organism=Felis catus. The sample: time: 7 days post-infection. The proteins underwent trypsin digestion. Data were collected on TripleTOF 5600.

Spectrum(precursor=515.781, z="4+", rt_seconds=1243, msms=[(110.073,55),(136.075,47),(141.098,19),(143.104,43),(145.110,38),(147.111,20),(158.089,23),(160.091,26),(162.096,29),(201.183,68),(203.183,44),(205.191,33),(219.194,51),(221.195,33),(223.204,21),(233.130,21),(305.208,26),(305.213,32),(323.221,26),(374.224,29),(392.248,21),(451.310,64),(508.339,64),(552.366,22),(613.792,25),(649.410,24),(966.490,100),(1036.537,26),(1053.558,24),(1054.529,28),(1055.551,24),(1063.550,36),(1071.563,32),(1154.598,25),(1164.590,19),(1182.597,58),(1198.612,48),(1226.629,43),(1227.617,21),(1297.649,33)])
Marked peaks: [(451.310, "y1"), (508.339, "y2"), (1054.529, "b6"), (1182.597, "b7"), (374.224, "y4-H2O++"), (1036.537, "b6-H2O"), (1164.590, "b7-H2O"), (305.213, "cleaved tag")]
Best candidate: (+304.21)-REFTESQLQEGK(+304.21), probability 0.90
Modified residues: an iTRAQ 8-plex tag on the N-terminus and an iTRAQ 8-plex tag on K12
Matched intensity: 22%
Backbone bonds with an ion: 4 of 11
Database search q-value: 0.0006
From protein: Transgelin (TAGLN, A0ABI8ADB1)
Position in protein: 190-201
Species: Felis catus
Stretches of unproven order: R1-S6, L8-E10